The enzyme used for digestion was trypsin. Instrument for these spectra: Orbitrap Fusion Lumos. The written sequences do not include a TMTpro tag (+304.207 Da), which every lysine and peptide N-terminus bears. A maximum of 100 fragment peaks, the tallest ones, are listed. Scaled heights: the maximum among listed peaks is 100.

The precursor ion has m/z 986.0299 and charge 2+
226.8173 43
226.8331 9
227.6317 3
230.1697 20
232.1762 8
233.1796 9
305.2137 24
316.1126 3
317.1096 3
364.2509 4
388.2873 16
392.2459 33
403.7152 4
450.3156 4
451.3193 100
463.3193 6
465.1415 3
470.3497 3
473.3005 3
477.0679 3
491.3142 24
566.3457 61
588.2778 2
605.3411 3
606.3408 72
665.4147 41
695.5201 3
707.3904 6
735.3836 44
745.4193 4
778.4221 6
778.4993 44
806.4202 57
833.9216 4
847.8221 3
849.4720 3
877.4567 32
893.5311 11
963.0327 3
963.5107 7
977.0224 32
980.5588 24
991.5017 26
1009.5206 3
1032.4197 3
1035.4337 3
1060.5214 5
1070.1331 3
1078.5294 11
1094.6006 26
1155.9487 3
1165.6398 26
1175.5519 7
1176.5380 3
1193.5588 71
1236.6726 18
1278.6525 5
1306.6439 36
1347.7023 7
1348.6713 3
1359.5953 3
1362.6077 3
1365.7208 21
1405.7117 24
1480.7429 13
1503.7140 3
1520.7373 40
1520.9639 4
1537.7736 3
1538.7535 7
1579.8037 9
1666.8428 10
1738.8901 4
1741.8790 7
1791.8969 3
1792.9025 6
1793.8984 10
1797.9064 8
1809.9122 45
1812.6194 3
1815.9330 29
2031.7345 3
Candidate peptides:
1) SVDEAANSDIVDK - near certain, 99%
PTMs: only the fixed ones; Calculated monoisotopic mass: 1970.0453 Da; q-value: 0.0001; Order taken from the database: none
Identified fragments:
mz,ion
451.3193,y1
606.3408,b3
1193.5588,b9
566.3457,y2
806.4202,b5
778.4993,y4
735.3836,b4
665.4147,y3
1520.7373,b12
1306.6439,b10
392.2459,b1
877.4567,b6
977.0224,precursor-18^2
1094.6006,y7
1165.6398,y8
991.5017,b7
305.2137,whole tag
491.3142,b2
1405.7117,b11
980.5588,y6
1365.7208,y10
1236.6726,y9
1480.7429,y11
893.5311,y5
1078.5294,b8
1579.8037,y12
1175.5519,b9-18
1347.7023,y10-18
963.5107,a7
463.3193,a2
707.3904,a4
778.4221,a5
1278.6525,a10
1060.5214,b8-18
364.2509,a1
317.1096,internal NSD
1176.5380,b9-17
1503.7140,b12-17
473.3005,b2-18
316.1126,internal DEA